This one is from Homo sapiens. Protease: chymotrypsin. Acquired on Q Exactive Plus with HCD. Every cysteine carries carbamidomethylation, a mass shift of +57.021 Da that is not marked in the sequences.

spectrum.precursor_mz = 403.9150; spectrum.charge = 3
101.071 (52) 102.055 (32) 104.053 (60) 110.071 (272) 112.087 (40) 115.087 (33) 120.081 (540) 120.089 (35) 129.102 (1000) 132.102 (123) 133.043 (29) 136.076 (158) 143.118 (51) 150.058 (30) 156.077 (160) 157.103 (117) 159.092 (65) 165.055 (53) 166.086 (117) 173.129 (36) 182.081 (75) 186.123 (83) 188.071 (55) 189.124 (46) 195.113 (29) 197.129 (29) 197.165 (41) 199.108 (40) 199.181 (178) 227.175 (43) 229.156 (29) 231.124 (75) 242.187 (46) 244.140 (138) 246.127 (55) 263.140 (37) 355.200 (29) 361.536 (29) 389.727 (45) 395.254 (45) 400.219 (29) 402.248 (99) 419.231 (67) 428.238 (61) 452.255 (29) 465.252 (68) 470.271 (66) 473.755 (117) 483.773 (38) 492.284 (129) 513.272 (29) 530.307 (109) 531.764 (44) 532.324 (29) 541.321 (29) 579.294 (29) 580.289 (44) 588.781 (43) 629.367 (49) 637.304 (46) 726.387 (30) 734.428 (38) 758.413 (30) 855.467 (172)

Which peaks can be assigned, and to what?
y3 402.248
y4 530.307
y5 629.367
y6 758.413
y7 855.467
y7^2 428.238
y8^2 492.284
b2 227.175
y4-NH3 513.272
y7-H2O^2 419.231
y8-NH3^2 483.773
a2 199.181
imm Q 101.071
imm E 102.055
imm R-NH3 112.087

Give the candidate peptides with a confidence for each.
* LIKPEVQVRQ: 99%